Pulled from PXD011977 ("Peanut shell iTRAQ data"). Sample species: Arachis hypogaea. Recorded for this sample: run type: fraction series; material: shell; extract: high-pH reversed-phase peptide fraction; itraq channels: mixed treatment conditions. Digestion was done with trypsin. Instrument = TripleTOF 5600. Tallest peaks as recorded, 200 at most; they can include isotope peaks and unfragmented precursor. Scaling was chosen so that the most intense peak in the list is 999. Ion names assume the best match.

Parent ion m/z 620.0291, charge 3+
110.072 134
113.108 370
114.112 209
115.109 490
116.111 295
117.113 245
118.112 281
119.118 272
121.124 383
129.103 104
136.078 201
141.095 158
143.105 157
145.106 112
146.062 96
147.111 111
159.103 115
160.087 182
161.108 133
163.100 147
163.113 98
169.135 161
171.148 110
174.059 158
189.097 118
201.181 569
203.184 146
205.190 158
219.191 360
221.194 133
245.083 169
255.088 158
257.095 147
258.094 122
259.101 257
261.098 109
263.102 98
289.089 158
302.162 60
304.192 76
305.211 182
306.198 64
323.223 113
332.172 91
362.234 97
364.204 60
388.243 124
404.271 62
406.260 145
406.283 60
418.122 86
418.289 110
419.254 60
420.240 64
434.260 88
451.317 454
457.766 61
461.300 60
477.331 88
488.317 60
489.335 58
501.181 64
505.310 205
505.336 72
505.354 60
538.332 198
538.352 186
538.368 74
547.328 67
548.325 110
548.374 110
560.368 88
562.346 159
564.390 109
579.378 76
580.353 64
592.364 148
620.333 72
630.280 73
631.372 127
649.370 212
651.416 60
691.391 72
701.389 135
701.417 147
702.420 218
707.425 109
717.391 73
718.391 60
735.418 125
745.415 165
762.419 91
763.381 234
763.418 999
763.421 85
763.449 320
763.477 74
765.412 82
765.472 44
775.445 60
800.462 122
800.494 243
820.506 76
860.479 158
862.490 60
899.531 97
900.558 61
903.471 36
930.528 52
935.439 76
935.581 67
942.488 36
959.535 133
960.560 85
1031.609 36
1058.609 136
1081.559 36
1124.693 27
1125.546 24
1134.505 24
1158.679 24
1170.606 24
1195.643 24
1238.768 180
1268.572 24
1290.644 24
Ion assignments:
- 113.11: reporter ion
- 114.11: reporter ion
- 115.11: reporter ion
- 116.11: reporter ion
- 117.11: reporter ion
- 118.11: reporter ion
- 119.12: reporter ion
- 136.08: Y immonium
- 305.21: tag ion
- 406.26: b1+
- 451.32: y1+
- 477.33: a2+
- 505.34: b2+
- 538.35: y2+
- 592.36: b3+
- 631.37: b4-H2O+
- 649.37: b4+
- 701.42: y3+
- 745.42: b5-H2O+
- 763.42: b5+
- 800.49: y4+
- 860.48: b6+
- 959.54: b7+
- 1058.61: b8+
Likeliest peptide: (itraq8)-TVSGNPVVVYSK(itraq8)
Probability correct: 99%
Chemical formula: C70[13C]14H140N20[15N]2O24
Theoretical neutral mass: 1857.0821 Da
Explained intensity: 35%
Bonds covered: 11 of 11